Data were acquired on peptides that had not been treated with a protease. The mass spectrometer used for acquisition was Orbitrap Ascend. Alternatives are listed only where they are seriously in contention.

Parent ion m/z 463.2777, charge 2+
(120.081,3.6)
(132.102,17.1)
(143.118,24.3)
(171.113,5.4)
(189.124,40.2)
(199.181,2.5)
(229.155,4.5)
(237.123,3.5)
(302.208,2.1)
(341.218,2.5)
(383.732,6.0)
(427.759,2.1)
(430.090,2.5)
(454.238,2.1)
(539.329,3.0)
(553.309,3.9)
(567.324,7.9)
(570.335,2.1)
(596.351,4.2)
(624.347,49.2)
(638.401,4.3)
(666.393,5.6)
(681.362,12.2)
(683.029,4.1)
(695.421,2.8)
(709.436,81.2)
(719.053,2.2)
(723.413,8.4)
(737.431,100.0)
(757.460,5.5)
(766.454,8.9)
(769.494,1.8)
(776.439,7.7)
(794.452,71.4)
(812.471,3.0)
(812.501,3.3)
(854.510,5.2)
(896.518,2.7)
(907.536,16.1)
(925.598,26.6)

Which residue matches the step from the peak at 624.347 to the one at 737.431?
Here the gap is 113.084, a match for leucine or isoleucine (L/I) with its residue mass of 113.084.

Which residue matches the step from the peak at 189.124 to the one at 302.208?
The step is 113.084; leucine or isoleucine (L/I) has residue mass 113.084 and matches it.

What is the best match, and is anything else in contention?
#1 APRELGLGL [99%]

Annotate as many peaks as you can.
737.431: b7, 709.436: a7, 794.452: b8, 624.347: b6, 189.124: y2, 132.102: y1, 766.454: a8, 567.324: b5, 776.439: b8-H2O, 666.393: internal PRELGL, 757.460: y7, 171.113: y2-H2O, 854.510: y8, 596.351: a6, 553.309: internal PRELG, 539.329: a5, 341.218: y4-H2O, 302.208: y3, 454.238: b4, 427.759: y8^2+

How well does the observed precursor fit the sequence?
Since the calculated m/z is 463.2769, the error works out to +1.7 ppm.

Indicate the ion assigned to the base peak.
m/z 737.431, ion b7, the first 7 residues (APRELGL), charge 1+.